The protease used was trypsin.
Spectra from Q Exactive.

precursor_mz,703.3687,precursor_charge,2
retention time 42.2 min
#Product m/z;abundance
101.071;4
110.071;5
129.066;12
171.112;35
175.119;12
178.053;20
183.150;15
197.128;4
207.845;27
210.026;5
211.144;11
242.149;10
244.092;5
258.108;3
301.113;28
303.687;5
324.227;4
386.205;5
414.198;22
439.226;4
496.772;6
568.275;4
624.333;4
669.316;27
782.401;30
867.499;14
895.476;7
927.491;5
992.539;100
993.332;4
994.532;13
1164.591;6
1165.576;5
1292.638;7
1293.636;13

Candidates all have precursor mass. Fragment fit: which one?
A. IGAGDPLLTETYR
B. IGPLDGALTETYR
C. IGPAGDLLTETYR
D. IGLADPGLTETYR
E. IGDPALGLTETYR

A, which is IGAGDPLLTETYR.

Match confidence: very strong
Annotation:
* 101.071 = internal GA-CO
* 129.066 = internal GA
* 171.112 = b2
* 175.119 = y1
* 183.150 = internal PL-CO
* 211.144 = internal PL
* 242.149 = b3
* 244.092 = internal AGD
* 301.113 = internal GAGD
* 324.227 = internal PLL
* 414.198 = b5
* 439.226 = y3
* 496.772 = y8²⁺
* 568.275 = y4
* 624.333 = b7
* 669.316 = y5
* 782.401 = y6
* 895.476 = y7
* 992.539 = y8
* 1164.591 = y10
* 1292.638 = y12